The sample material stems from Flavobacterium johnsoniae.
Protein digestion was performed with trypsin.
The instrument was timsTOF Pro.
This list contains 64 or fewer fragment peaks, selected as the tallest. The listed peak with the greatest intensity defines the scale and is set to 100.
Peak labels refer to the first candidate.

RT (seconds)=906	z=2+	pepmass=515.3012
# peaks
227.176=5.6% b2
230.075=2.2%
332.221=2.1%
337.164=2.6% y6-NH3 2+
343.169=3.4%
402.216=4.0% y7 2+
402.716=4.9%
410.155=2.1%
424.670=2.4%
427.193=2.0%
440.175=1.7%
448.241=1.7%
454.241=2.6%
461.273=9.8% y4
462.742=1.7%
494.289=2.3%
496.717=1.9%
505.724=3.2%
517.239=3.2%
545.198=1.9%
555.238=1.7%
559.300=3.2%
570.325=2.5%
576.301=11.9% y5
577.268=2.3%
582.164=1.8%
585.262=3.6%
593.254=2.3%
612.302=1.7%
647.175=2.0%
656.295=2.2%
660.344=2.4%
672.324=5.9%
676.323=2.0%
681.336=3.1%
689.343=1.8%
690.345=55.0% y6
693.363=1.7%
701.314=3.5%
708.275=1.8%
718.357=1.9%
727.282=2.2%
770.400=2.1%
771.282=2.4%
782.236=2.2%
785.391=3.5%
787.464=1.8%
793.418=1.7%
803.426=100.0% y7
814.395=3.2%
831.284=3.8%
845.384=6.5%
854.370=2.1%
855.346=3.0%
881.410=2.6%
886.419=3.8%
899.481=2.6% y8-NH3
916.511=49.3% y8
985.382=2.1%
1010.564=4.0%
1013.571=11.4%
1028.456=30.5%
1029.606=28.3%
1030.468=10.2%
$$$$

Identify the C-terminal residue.
Lysine [K].

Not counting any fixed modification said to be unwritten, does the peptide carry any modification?
No, none.

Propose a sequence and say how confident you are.
ILINDEGKK (99%)

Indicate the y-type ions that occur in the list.
y4, y5, y6, y7 and y8.